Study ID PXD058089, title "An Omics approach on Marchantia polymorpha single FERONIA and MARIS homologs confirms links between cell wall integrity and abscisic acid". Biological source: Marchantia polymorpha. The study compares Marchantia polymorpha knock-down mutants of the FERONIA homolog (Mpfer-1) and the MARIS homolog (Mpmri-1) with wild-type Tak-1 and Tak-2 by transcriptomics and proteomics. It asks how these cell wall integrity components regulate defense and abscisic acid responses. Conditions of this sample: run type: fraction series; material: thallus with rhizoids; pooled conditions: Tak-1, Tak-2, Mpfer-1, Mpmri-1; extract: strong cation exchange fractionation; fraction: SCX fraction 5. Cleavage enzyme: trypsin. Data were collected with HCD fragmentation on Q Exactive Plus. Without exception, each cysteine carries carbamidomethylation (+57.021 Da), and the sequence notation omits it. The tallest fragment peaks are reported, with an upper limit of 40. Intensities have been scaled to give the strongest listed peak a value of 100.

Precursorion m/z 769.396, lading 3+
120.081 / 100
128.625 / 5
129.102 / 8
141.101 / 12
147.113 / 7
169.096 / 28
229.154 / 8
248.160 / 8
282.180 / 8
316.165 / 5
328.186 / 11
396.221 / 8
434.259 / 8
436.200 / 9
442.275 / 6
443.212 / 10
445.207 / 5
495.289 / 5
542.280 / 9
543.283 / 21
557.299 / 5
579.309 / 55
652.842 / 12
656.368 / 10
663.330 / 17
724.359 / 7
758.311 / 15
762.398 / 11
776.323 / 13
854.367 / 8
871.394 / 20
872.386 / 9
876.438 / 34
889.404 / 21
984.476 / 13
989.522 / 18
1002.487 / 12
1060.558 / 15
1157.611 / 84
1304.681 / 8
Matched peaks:
147.113 y1 +K
248.160 y2 +T
434.259 y4 +SV
663.330 y6 +ND
762.398 y7 +V
876.438 y8 +N
989.522 y9 +I
1060.558 y10 +A
1157.611 y11 +P
579.309 y11(2+)
1304.681 y12 +F
652.842 y12(2+)
776.323 b7
889.404 b8 +L
1002.487 b9 +L
129.102 y1-H2O
758.311 b7-H2O
871.394 b8-H2O
872.386 b8-NH3
984.476 b9-H2O
141.101 int PA-CO
169.096 int PA
282.180 int PAI
316.165 int FPA
396.221 int PAIN
495.289 int PAINV
120.081 imm F
Proposed sequence: QMQETGTLLFPAINVNDSVTK, confident, 99%
Mods: none
Elemental formula: C100H164N26O34S
Monoisotopic mass: 2305.1624 Da
Explained intensity: 83%
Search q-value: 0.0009
Protein match: Adenosylhomocysteinase (AXG93_4360s1170, A0A176W2L4)
Residues: 330-350
Measured neutral mass: 2305.166 Da